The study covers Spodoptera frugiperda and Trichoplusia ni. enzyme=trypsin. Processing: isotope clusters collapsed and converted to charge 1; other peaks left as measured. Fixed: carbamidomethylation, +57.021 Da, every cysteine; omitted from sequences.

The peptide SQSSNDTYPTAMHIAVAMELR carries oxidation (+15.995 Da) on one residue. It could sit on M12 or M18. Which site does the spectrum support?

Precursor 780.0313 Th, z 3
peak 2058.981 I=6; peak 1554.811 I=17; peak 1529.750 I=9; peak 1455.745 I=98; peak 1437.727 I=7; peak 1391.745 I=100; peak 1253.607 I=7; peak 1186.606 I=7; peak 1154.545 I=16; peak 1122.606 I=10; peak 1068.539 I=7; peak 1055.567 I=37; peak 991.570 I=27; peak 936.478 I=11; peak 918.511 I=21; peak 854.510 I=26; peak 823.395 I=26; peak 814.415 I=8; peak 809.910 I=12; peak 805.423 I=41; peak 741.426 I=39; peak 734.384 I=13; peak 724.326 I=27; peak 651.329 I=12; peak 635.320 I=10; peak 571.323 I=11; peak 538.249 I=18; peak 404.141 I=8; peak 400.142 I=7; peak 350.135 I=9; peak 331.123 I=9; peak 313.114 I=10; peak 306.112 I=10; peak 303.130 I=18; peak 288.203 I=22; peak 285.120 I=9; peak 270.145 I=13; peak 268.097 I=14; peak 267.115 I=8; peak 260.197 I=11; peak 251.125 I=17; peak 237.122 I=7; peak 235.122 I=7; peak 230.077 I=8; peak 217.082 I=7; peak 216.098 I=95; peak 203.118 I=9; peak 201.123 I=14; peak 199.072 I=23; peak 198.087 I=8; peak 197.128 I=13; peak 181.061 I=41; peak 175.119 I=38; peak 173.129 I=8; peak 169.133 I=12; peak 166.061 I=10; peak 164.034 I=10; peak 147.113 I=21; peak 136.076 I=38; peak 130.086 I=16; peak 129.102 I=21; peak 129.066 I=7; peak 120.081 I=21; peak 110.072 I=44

M18 is the site: SQSSNDTYPTAMHIAVAM(ox)ELR. Evidence: y7 at 805.423, y8 at 918.511 and y9 at 1055.567. Fits M18. Does not fit M12.

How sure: very strong
Interpreted peaks: 110.07 = imm H | 136.08 = imm Y | 175.12 = y1 | 198.09 = b2-H2O | 199.07 = b2-NH3 | 216.10 = b2 | 217.08 = int. DT | 230.08 = int. ND | 270.15 = int. PTA | 285.12 = b3-H2O | 288.20 = y2 | 303.13 = b3 | 313.11 = int. NDT-H2O | 331.12 = int. NDT | 404.14 = int. SSND | 571.32 = y5-CH4SO | 635.32 = y5 | 651.33 = int. PTAMHI | 734.38 = y6 | 741.43 = y7-CH4SO | 805.42 = y7 | 809.91 = y14++ | 854.51 = y8-CH4SO | 918.51 = y8 | 991.57 = y9-CH4SO | 1055.57 = y9 | 1122.61 = y10-CH4SO | 1186.61 = y10 | 1391.75 = y13-CH4SO | 1437.73 = y13-H2O | 1455.75 = y13 | 1554.81 = y14-CH4SO | 2058.98 = y19-CH4SO